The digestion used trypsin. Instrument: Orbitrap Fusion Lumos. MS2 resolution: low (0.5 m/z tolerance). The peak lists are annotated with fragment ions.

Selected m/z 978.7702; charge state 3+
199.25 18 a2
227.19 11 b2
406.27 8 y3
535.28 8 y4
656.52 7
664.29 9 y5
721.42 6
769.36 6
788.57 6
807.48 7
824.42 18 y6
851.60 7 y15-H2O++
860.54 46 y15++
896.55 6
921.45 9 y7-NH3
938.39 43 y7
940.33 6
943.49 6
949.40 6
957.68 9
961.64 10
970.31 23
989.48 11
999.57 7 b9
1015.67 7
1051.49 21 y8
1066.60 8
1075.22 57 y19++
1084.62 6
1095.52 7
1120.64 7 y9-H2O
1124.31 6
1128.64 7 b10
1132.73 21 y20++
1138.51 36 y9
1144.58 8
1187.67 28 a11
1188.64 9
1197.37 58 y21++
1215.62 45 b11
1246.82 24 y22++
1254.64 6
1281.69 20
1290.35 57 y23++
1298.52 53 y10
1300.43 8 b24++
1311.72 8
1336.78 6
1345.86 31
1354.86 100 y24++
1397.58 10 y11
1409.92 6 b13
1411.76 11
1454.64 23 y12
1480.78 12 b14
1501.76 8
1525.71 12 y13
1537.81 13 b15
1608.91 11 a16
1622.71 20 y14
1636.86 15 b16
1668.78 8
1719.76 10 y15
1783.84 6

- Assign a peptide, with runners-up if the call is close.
  1) LIESVEDGRESPPAGVC(cam)SLNC(cam)EEAC(cam)R (confident)